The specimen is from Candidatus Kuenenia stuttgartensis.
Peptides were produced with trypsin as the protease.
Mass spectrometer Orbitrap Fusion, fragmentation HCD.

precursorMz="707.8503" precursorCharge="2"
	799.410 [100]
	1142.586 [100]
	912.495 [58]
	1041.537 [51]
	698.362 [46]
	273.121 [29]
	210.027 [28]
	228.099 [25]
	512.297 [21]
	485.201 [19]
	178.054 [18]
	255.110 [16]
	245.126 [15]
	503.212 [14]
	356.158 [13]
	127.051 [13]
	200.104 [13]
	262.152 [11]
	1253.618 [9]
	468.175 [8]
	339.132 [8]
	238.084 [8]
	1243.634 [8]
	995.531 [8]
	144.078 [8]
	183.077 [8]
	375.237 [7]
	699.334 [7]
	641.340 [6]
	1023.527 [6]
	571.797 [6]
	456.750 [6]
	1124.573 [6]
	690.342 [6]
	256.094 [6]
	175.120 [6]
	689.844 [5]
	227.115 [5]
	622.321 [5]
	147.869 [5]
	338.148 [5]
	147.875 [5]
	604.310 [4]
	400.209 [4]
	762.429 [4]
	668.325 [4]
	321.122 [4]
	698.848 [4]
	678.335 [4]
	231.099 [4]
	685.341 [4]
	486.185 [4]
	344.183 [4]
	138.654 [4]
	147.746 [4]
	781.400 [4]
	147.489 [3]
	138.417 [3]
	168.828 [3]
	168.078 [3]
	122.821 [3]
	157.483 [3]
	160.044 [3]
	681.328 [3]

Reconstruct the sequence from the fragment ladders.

The neutral mass is 1413.686 Da for the 2+ precursor at m/z 707.8503.

y ions, from the C-terminus, starting at water plus a proton (19.018):
y1 175.120: +156.102 = R
y2 262.152: +87.032 = S
y3 375.237: +113.085 = L/I
y4 512.297: +137.060 = H
y5 641.340: +129.043 = E
y6 698.362: +57.022 = G
y7 799.410: +101.048 = T
y8 912.495: +113.085 = L/I
y9 1041.537: +129.042 = E
y10 1142.586: +101.049 = T
y11 1243.634: +101.048 = T
Going from the last y ion to the whole peptide (MH+): 171.06 = N with the terminal +57.02

We read the b series from the N-terminus, starting from a proton (1.007):
b ion 273.121: +272.114 = an open gap
b ion 503.212: +230.091 = possibly E + T, or M + V

Matched peptide: (cam)-NTTEITGEHLSR. Calculated mass: 1413.685 Da. The steps do not tell L from I, so the letters chosen there are not shown by the ladders.

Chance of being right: 85%
Explained peaks: 799.410: y7 | 1142.586: y10 | 912.495: y8 | 1041.537: y9 | 698.362: y6 | 273.121: b2 | 512.297: y4 | 485.201: b4-H2O | 255.110: b2-H2O | 245.126: a2 | 503.212: b4 | 356.158: b3-H2O | 262.152: y2 | 1243.634: y11 | 144.078: a1 | 375.237: y3 | 699.334: p-NH3++ | 641.340: y5 | 1023.527: y9-H2O | 571.797: y10++ | 456.750: y8++ | 1124.573: y10-H2O | 256.094: b2-NH3 | 175.120: y1 | 622.321: y11++ | 400.209: y7++ | 698.848: p-H2O++ | 231.099: internal-TE | 486.185: b4-NH3 | 344.183: internal-TEI | 781.400: y7-H2O